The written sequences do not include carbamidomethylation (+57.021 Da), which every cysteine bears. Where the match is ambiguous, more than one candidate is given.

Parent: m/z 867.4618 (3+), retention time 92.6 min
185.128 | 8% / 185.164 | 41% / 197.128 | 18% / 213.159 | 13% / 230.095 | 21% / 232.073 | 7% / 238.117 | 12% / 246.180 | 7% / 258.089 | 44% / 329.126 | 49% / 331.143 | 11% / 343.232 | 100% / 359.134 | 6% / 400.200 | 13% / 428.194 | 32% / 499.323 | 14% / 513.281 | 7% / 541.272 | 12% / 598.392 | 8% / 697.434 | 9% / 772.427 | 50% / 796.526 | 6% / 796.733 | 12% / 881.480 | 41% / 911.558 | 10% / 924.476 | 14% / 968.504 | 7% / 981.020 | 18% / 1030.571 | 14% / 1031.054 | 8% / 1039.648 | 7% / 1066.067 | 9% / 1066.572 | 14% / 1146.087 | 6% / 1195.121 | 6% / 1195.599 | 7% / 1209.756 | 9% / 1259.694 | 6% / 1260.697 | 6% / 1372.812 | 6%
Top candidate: VLPCAVLCEGEYGLKDVVVGVPVK
Probability correct: 0.99
Competing matches: nothing close
Matched intensity: 70%
Bond coverage: 15 of 23
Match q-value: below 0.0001
Protein match: Malate dehydrogenase (mdh, A0A0K2GHM5)
Location: 248-271
Species: Nitrospira moscoviensis
Neutral mass: 2599.364 Da
Stretches of unproven order: V1-L2, C8-E11, G13-L14, G20-V21, V23-K24
Explained peaks: a2 (185.16); int(VP) (197.13); b2 (213.16); int(PC-CO) (230.10); int(CA) (232.07); y2 (246.18); int(PC) (258.09); int(PCA) (329.13); int(CAV) (331.14); y3 (343.23); int(PCAV) (428.19); y5 (499.32); a5 (513.28); b5 (541.27); y6 (598.39); y8 (796.53); y9 (911.56); y17 2+ (924.48); y18 2+ (981.02); y10 (1039.65); y20 2+ (1066.07); y20 2+ 13C (1066.57); y21 2+ (1146.09); y12 (1209.76); y13 (1372.81)

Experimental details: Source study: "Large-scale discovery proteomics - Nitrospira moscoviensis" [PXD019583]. Biological source: Nitrospira moscoviensis. Soluble proteins: bead/sonication lysis, TCA precipitation, urea, DTT/IAM, trypsin, high pH RP fractionation (8 fractions). Membranes: French press, ultracentrifugation, DDM solubilisation, LysC/trypsin/chymotrypsin digests, Oasis HLB. Nano-LC DDA on Q Exactive Plus, duplicate injections. Sample details: run type: fraction series; strain: M-1; genome: NZ_CP011801.1; material: cells; medium: NOB mineral salts medium with nitrite; setting: membrane bioreactor, steady state; extract: soluble protein fraction, high pH reversed-phase fractionated; fraction: high pH fraction 6. The protease here was trypsin.